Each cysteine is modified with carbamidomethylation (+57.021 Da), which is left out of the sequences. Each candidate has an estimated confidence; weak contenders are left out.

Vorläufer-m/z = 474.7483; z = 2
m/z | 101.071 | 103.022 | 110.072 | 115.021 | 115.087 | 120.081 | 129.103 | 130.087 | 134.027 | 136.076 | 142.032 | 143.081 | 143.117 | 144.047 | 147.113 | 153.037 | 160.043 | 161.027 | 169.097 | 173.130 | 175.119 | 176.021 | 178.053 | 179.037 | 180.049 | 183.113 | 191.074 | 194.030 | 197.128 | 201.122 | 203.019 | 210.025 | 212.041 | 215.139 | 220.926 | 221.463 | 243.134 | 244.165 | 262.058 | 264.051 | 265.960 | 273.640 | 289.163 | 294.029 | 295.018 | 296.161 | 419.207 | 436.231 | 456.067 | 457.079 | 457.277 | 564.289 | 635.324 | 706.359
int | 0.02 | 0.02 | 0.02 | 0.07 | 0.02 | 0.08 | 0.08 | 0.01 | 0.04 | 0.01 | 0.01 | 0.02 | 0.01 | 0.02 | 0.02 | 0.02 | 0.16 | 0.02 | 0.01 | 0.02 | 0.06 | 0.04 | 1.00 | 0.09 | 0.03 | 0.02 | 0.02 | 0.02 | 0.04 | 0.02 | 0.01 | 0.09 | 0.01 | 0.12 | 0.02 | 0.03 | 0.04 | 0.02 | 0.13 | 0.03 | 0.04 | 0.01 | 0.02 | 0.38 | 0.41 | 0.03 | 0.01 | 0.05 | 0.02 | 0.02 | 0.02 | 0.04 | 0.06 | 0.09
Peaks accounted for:
175.12: y1 +R
289.16: y2 +N
436.23: y3 +F
564.29: y4 +Q
635.32: y5 +A
706.36: y6 +A
243.13: b2 +EL
419.21: y3-NH3
296.16: b3-H2O
215.14: a2
101.07: Imm-Q
120.08: Imm-F
Rank 1: ELAAQFNR, high
Molecular formula: C41H65N13O13 | Calculated monoisotopic mass: 947.4825 Da | Error: -0.5 ppm | Intensity explained: 17% | Bond coverage: 6 of 7 | Neutral mass: 947.482 Da | Order not shown by the fragments: E1-L2

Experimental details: The proteins had been digested by trypsin. The instrument in this experiment was Orbitrap Fusion. Charge deconvolution was applied to those fragments whose charge was readable.